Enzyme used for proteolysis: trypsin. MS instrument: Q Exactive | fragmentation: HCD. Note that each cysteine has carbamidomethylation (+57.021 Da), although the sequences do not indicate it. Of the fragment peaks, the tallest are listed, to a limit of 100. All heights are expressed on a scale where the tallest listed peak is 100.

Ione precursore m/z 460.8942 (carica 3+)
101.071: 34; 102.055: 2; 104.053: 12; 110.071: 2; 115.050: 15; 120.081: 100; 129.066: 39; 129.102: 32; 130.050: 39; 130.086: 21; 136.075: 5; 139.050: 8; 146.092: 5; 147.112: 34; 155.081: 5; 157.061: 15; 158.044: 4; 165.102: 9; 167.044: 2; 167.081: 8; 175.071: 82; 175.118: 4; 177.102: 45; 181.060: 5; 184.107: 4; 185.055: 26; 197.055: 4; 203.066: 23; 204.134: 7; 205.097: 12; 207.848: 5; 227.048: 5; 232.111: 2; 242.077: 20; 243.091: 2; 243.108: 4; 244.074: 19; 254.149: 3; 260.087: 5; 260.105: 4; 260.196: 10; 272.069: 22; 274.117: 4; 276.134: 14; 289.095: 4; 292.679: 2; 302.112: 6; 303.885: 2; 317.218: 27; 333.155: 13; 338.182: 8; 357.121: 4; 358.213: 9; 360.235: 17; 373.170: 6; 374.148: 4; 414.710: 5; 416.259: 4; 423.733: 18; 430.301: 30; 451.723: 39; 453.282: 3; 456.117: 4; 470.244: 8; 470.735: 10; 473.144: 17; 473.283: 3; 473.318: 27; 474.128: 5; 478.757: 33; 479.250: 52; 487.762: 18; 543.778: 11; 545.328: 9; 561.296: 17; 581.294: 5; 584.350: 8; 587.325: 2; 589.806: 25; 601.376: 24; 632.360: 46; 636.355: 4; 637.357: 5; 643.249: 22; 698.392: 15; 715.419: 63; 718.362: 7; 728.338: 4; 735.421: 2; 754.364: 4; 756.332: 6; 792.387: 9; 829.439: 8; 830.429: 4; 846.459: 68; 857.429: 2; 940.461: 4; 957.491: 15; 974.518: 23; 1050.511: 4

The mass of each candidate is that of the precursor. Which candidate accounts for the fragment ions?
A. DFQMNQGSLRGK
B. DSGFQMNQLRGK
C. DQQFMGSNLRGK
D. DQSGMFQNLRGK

Best fit: B
Ion types: b and y; matched: 4 for A, 15 for B, 4 for C and 6 for D.

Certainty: 99%
Peak assignments: 147.112 is y1, 204.134 is y2, 360.235 is y3, 473.318 is y4, 601.376 is y5, 715.419 is y6, 358.213 is y6^2, 846.459 is y7, 423.733 is y7^2, 974.518 is y8, 487.762 is y8^2, 561.296 is y9^2, 589.806 is y10^2, 203.066 is b2, 260.087 is b3, 129.102 is y1-18, 130.086 is y1-17, 584.350 is y5-17, 292.679 is y5-17^2, 698.392 is y6-17, 829.439 is y7-17, 957.491 is y8-17, 479.250 is y8-17^2, 581.294 is y10-17^2, 185.055 is b2-18, 242.077 is b3-18, 175.071 is a2, 177.102 is internal-GF-28, 205.097 is internal-GF, 232.111 is internal-QM-28, 243.108 is internal-NQ, 260.105 is internal-QM, 276.134 is internal-FQ, 333.155 is internal-GFQ, 374.148 is internal-QMN, 101.071 is immonium Q, 104.053 is immonium M, 120.081 is immonium F